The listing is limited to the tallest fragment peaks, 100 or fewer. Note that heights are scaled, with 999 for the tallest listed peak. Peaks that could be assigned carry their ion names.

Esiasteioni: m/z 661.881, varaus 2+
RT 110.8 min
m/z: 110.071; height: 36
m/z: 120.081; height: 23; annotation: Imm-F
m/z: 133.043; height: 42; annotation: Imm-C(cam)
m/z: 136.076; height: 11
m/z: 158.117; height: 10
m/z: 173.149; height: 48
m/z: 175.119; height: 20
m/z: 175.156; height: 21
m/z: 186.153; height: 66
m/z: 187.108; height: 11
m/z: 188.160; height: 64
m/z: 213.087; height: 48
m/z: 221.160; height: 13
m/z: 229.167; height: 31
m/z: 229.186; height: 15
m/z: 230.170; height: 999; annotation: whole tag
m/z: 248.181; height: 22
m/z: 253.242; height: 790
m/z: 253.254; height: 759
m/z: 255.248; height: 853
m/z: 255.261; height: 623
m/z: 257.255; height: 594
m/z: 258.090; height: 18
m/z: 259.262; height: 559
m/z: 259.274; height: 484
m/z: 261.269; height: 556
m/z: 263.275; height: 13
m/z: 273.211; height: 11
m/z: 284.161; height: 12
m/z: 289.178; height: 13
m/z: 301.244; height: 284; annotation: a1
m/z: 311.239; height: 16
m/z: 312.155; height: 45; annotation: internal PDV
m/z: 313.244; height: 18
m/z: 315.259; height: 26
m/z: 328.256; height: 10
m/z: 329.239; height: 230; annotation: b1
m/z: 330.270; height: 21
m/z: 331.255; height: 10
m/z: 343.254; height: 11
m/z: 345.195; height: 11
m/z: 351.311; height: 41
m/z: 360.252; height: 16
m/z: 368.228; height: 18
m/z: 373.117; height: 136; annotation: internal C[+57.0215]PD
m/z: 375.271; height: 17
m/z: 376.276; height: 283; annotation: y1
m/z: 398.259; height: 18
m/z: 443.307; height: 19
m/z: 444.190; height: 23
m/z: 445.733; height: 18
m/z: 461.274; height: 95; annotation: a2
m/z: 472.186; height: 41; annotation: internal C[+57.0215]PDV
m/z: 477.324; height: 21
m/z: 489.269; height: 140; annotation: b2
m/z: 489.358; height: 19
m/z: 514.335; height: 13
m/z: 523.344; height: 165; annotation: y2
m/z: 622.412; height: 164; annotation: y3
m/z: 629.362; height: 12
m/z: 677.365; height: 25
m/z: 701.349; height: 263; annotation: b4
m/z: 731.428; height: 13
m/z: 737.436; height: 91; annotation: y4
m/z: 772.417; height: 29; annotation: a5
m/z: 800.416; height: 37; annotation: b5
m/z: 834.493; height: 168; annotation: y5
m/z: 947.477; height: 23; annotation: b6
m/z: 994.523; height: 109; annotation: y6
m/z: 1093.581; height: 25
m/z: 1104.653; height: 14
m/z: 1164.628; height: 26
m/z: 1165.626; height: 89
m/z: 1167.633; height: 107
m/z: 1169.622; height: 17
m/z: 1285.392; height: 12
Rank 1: [+229.1629]-VC[+57.0215]PDVFK[+229.1629] - 0.99
Mods: a TMT 6/10/11-plex tag on the N-terminus, carbamidomethylation on C2 and a TMT 6/10/11-plex tag on K7 | Elemental formula: C55[13C]8H101N11[15N]2O15S | Calculated mass: 1321.7470 Da | Explained intensity: 35% | Bonds covered: 6 of 6 | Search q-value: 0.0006 | Source protein: Very long-chain fatty acid transport protein (MGAL_10B004776, A0A8B6EA75) | Location: 499-505 | Order not shown by the fragments: none

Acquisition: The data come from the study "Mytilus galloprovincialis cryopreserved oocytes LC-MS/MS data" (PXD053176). The sample was sourced from Mytilus galloprovincialis. Recorded for this sample: material: oocytes; multiplexed conditions: seawater control, DMSO 1.5 M, ethylene glycol 1.5 M, each cryoprotectant with flash freezing or monitored slow freezing; fraction: 5. Cleavage enzyme: trypsin. What were the spectra measured on? LTQ Orbitrap Elite.